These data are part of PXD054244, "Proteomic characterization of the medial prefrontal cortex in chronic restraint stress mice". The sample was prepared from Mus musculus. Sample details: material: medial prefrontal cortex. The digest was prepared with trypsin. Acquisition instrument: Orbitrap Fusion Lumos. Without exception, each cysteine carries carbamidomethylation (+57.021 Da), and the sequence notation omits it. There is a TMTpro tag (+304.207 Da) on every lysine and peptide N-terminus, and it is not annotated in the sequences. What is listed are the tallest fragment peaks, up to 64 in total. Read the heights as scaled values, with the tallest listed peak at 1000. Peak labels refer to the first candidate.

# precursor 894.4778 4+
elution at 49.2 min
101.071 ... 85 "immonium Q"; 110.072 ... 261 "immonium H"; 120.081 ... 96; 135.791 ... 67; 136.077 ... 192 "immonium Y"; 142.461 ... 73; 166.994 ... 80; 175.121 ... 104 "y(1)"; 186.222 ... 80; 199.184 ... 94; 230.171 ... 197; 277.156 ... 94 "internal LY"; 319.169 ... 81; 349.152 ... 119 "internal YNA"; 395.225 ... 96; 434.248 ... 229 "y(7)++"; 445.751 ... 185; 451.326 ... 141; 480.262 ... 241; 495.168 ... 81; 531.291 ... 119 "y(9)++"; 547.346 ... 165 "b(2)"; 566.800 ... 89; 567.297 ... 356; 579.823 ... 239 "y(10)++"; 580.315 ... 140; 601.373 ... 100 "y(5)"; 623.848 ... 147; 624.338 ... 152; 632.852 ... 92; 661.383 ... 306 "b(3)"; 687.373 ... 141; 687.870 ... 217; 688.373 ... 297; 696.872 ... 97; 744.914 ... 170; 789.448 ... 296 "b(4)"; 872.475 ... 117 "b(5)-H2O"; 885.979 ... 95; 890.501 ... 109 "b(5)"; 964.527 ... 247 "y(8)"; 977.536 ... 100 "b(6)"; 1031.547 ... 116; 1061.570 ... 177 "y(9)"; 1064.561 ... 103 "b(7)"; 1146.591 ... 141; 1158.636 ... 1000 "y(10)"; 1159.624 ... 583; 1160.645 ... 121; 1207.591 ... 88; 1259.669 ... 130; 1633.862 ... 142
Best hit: ELNQTSSSQLYLLSSYNALPPPHEALLER
Conf.: 0.90
Mods: only the fixed ones; Formula: C153[13C]7H253N39[15N]2O51; Calculated monoisotopic mass: 3573.8640 Da; Mass error: +5.1 ppm; Explained intensity: 46%; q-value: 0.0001; From protein: Threonine synthase-like 1 (Thnsl1, Q8BH55); Location: 683-711; Observed mass: 3573.882 Da